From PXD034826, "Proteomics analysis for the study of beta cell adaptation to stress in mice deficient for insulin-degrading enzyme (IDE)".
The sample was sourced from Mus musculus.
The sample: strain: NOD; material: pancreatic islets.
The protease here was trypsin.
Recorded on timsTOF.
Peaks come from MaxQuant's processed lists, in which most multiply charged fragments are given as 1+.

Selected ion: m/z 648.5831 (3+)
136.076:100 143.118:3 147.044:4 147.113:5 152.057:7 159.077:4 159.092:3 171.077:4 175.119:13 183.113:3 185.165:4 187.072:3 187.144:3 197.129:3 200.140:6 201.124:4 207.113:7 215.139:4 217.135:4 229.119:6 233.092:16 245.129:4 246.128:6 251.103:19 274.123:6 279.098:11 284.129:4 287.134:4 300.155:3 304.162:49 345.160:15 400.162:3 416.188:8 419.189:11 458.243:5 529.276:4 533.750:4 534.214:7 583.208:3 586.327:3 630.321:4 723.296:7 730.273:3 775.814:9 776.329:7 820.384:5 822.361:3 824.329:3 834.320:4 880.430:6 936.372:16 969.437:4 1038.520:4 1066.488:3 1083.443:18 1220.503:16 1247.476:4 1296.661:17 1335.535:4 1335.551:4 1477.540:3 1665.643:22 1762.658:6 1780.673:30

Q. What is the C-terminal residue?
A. That is arginine (R).

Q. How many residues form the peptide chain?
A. 15 residues in total.

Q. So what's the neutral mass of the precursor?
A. By the relation M = (m/z − 1.00728) × 3, M is 1942.727 Da.

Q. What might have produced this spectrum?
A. YDDSQDHFC(cam)ELDDER
P(correct): 0.99

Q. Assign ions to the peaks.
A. [(136.076, "imm(Y)"), (304.162, "y2"), (1780.673, "y14"), (1665.643, "y13"), (251.103, "a2"), (1083.443, "y8"), (936.372, "y7"), (1220.503, "y9"), (175.119, "y1"), (279.098, "b2"), (419.189, "y3"), (775.814, "y12(2+)"), (723.296, "y11-H2O(2+)"), (534.214, "y4"), (1762.658, "y14-H2O"), (229.119, "internal LD"), (1335.535, "y10"), (201.124, "internal LD-CO"), (287.134, "y2-NH3"), (400.162, "internal DHF"), (824.329, "y13-H2O(2+)")]

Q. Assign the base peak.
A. It is imm(Y) at m/z 136.076: the immonium ion of tyrosine.